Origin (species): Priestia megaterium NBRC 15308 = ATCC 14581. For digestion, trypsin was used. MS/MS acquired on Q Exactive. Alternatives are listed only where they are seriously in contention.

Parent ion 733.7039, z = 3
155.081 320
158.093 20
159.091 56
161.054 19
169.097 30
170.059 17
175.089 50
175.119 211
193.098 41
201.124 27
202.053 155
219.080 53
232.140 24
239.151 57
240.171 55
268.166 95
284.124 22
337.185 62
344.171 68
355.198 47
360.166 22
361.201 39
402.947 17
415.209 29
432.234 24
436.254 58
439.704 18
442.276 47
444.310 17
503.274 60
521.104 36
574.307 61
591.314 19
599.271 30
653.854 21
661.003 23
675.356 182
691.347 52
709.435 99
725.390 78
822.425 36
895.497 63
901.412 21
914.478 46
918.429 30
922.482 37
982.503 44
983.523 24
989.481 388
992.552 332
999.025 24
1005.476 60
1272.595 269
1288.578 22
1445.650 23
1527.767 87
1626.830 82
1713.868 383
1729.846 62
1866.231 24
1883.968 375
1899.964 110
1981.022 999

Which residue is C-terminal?
Arginine, written R.

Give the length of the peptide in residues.
It has 21 residues.

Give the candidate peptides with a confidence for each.
1. AM[Oxidation]PGLSVVRPADANETAAAWR, probability 99%

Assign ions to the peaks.
155.081 b2-CH4SO+, 158.093 y1-NH3+, 159.091 immonium W, 169.097 int. PA, 175.119 y1+, 201.124 int. LS, 219.080 b2+, 268.166 int. PGL, 284.124 int. PAD, 344.171 y2-NH3+, 355.198 int. PGLS, 361.201 y2+, 415.209 y3-NH3+, 432.234 y3+, 442.276 int. SVVR, 503.274 y4+, 574.307 y5+, 675.356 y6+, 901.412 y8-NH3+, 918.429 y8+, 982.503 y19-NH3++, 989.481 y9+, 1272.595 y12+, 1527.767 y14+, 1626.830 y15+, 1713.868 y16+, 1883.968 y18+, 1981.022 y19+

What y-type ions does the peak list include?
y1, y2, y3, y4, y5, y6, y8, y9, y12, y14, y15, y16, y18 and y19.